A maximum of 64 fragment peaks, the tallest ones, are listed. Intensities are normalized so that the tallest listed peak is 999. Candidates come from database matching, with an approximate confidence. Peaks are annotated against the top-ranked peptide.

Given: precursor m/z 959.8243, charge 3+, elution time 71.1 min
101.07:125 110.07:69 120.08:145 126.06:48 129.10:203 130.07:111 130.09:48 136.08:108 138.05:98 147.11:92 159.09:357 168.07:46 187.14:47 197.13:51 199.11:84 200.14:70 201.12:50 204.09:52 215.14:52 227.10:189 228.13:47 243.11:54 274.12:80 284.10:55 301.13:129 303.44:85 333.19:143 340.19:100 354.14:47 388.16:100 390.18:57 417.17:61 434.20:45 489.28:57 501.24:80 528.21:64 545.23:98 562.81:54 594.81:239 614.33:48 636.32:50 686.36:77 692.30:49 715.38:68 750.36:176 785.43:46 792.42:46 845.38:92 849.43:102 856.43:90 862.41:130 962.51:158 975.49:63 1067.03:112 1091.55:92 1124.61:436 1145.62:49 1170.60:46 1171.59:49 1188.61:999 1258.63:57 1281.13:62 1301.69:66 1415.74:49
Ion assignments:
y1: 147.11
y2: 333.19
y4: 489.28
y5: 636.32
y6: 750.36
y7: 849.43
y8: 962.51
y9: 1091.55
y10: 1188.61
y10^2: 594.81
y11: 1301.69
y12: 1415.74
b4: 417.17
b5: 545.23
b6: 692.30
b8: 862.41
b9: 975.49
y1-H2O: 129.10
y1-NH3: 130.09
y6-CH4SO: 686.36
y7-CH4SO: 785.43
y10-CH4SO: 1124.61
y10-H2O: 1170.60
y10-CH4SO^2: 562.81
b5-NH3: 528.21
b8-NH3: 845.38
b12-H2O: 1258.63
int LT-CO: 187.14
int LT-H2O: 197.13
int PE-CO: 199.11
int NI-CO: 200.14
int LS: 201.12
int LT: 215.14
int PE: 227.10
int NI: 228.13
int QN: 243.11
int SW: 274.12
int WN: 301.13
int IPE: 340.19
int SWN: 388.16
int NQF: 390.18
int LSWN: 501.24
immonium Q: 101.07
immonium F: 120.08
immonium W: 159.09
y10-H2O+i: 1171.59
Proposed sequence: SSQNQFGILTLSWNIPELVNM[Oxidation]GVWK
Est. probability: 99%
Not ruled out: nothing close
Chemical formula: C131H201N33O38S | Precursor mass error: -0.7 ppm | Explained intensity: 82% | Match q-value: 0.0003 | Organism: Bos taurus | Measured neutral mass: 2876.451 Da

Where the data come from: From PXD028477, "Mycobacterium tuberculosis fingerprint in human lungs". Species listed for the study: Homo sapiens and Mycobacterium tuberculosis H37Rv. The sample: material: exhaled breath condensate; extract: total protein, trypsin digest. Cleavage enzyme: trypsin. Data were collected on Q Exactive HF-X.